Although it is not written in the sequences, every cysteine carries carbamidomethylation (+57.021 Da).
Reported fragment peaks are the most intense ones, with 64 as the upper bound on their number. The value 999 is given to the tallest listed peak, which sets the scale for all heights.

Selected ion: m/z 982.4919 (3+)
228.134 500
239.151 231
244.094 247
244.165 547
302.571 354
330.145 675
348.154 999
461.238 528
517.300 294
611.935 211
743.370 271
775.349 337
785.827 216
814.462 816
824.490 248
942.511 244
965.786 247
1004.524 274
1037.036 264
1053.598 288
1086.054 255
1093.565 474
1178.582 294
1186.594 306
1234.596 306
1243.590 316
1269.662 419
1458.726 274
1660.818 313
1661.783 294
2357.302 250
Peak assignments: 244.094 (int(EN)); 330.145 (b(3)-H2O); 348.154 (b(3)); 461.238 (b(4)); 517.300 (y(4)); 775.349 (b(7)); 814.462 (y(7)); 942.511 (y(8)); 1004.524 (y(18)(2+)); 1086.054 (y(19)(2+)); 1178.582 (y(21)(2+)); 1234.596 (y(22)-NH3(2+)); 1458.726 (y(13))
Proposed sequence: [+42.0106]-ASFLENAYSLVHLDNTADQPSLQELK [90%]
Mods: acetylation on the N-terminus
Theoretical neutral mass: 2944.4454 Da
Precursor error: +2.9 ppm
Backbone bonds with an ion: 9 of 25
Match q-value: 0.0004
From protein: Coatomer subunit beta (ASPBRDRAFT_174744, A0A1L9UQ15)
Residues: 2-27
Measured neutral mass: 2944.454 Da

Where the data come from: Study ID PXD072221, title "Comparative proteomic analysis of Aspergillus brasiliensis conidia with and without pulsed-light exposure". This one is from Aspergillus brasiliensis CBS 101740. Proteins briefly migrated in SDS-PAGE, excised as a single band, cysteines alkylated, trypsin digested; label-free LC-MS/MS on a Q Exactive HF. Sample details: strain: CBS 101740; material: conidia; treatment: untreated control; dose: 0 J/cm2. Enzymatic digestion was performed using trypsin. Which instrument? Q Exactive HF.